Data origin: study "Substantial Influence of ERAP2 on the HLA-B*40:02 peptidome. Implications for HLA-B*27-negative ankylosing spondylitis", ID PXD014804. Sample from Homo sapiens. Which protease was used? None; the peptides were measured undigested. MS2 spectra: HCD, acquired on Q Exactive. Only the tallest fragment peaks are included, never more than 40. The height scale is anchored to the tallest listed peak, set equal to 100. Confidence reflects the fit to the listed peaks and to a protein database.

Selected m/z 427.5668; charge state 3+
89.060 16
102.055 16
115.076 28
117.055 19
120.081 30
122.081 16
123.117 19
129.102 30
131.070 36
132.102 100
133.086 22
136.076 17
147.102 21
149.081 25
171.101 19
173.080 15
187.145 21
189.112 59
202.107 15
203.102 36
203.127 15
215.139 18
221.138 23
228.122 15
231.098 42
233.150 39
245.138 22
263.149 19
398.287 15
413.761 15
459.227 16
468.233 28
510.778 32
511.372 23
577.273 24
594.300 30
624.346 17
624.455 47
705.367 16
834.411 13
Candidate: REGSFKETITL - 99%
Chemical formula: C56H93N15O19
Calculated monoisotopic mass: 1279.6772 Da
Mass error: +1.1 ppm
Taxon: Homo sapiens
Precursor neutral mass: 1279.679 Da
Peak annotations:
132.102 → y1 +L
233.150 → y2 +T
577.273 → b5
705.367 → b6 +K
834.411 → b7 +E
468.233 → b8(2+) +T
215.139 → y2-H2O
459.227 → b8-H2O(2+)
102.055 → imm E
120.081 → imm F